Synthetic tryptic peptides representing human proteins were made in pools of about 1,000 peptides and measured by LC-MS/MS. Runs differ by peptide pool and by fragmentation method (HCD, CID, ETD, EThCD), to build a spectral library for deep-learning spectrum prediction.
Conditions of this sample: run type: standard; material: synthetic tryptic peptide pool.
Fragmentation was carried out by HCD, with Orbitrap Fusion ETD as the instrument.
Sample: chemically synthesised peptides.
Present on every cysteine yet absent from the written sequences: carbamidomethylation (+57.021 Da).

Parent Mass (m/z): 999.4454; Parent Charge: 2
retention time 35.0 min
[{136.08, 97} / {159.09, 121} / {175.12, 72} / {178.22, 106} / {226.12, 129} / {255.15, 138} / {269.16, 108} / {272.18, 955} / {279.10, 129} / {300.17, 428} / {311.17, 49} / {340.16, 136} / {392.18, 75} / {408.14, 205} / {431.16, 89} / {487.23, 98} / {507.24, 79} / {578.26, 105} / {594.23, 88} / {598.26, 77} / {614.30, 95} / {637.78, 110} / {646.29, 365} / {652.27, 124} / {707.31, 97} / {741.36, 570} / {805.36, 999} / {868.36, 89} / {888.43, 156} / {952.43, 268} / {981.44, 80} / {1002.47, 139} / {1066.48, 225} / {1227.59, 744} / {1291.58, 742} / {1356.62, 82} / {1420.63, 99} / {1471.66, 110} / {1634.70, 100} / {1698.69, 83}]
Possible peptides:
* WIYDEPQNFPNSGM(+15.99)QR	very strong, 99%
Mods: oxidation on M14; Formula: C88H124N24O28S; Monoisotopic mass: 1996.8738 Da
Explained peaks: {"y7": 805.36, "a2": 272.18, "y11-64": 1227.59, "y11": 1291.58, "y7-64": 741.36, "b2": 300.17, "y11^2": 646.29, "y8": 952.43, "y9": 1066.48, "YDE internal": 408.14, "y8-64": 888.43, "y9-64": 1002.47, "PQN internal": 340.16, "PQ internal": 226.12, "YD internal": 279.10, "Imm-W": 159.09, "y11-17^2": 637.78, "y13-64": 1471.66, "b4": 578.26, "y14-64": 1634.70, "y12": 1420.63, "PQNF internal": 487.23, "b5": 707.31, "Imm-Y": 136.08, "y11-64^2": 614.30, "y12-64": 1356.62, "y4": 507.24, "IYD internal": 392.18, "y1": 175.12}